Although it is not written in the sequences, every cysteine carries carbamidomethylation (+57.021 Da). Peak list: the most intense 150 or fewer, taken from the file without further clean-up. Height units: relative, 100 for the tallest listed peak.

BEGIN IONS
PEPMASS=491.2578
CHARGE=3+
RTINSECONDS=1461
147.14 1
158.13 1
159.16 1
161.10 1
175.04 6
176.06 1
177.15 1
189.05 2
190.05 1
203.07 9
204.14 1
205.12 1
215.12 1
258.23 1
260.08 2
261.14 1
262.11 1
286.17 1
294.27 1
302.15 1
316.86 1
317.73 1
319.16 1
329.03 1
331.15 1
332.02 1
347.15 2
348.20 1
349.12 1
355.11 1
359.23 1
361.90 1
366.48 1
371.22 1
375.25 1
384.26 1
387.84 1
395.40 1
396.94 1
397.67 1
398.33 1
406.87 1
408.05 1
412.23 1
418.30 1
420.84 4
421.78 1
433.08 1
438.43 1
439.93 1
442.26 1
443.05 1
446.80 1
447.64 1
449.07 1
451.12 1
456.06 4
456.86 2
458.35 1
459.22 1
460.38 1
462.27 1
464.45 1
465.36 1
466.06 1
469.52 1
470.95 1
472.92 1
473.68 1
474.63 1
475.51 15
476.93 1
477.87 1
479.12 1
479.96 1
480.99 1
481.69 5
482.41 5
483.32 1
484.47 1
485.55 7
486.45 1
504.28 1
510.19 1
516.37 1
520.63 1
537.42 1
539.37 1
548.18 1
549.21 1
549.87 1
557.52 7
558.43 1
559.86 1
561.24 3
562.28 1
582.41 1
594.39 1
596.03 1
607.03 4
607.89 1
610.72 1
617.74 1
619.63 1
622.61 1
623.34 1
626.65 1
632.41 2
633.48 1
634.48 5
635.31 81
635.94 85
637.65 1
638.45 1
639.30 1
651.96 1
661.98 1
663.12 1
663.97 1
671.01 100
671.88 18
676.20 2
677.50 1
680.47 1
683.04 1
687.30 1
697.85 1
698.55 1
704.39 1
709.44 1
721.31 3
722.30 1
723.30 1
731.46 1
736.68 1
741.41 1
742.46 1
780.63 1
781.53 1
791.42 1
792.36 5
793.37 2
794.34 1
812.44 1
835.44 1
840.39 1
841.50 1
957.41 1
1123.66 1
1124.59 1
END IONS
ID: MAGVRPEVAGEIDK
Match confidence: 90%
Other contenders: none close
PTMs: none | Monoisotopic mass: 1470.7501 Da | Precursor error: +1.0 ppm | Bonds covered: 6 of 13 | Taxon: Eubacterium limosum | Precursor neutral mass: 1470.752 Da
Peak annotations:
175.04	a2
203.07	b2
420.84	b8²⁺
456.06	b9²⁺
475.51	b10-H2O²⁺
485.55	parent-H2O³⁺
557.52	y10²⁺
561.24	y5
562.28	y5+i
607.03	y11²⁺
632.41	y6
633.48	y6+i
635.31	y12²⁺
671.01	y13²⁺

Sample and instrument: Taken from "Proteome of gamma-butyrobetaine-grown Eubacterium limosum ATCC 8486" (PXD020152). The analysed material came from Eubacterium limosum. Sample conditions: strain: ATCC 8486; genome: CP019962.1; material: cells; treatment: gamma-butyrobetaine as growth substrate; dose: 50 mM; medium: defined anaerobic low salt medium. Proteins were digested with trypsin. These spectra were measured on Orbitrap Fusion. Fragments were measured at unit resolution, so match them within 0.5 m/z.